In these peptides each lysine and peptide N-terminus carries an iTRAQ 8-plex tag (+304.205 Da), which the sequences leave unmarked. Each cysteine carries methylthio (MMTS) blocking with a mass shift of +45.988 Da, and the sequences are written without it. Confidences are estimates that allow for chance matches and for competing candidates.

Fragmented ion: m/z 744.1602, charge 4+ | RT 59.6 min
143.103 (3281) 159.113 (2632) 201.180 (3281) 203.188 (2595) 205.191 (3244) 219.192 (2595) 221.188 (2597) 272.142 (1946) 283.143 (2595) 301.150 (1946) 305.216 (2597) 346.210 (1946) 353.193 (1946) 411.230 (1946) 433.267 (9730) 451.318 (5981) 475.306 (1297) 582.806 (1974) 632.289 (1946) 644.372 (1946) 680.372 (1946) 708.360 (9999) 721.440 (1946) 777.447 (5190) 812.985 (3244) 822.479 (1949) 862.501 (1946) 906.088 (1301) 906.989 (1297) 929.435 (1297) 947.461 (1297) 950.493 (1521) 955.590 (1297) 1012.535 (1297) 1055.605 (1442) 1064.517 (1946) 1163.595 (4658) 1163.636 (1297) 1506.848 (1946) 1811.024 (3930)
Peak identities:
y1 +K: 451.32
y10^2+: 777.45
y12^2+ +VA: 862.50
y13 +S: 1811.02
b1 +Q: 433.27
b3 +M[Oxidation]Q: 708.36
b5 +LE: 950.49
b6 +N: 1064.52
b7 +V: 1163.60
b3-64: 644.37
a3: 680.37
internal NVS: 301.15
Sequence: QM[Oxidation]QLENVSVALEFLDRESIK (0.90)
PTMs: oxidation on M2; Formula: C116[13C]14H217N33[15N]2O41S; Precursor mass error: +0.5 ppm; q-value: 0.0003; Residues the ladder does not order: M2-Q3, L4-E5, V9-A10, L11-I19

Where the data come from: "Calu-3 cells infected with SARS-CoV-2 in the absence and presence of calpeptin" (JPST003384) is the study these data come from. Sample source (organism): Homo sapiens. Sample details: strain: Calu-3; material: cells. Digestion of the proteins employed trypsin. MS/MS acquired on TripleTOF 5600.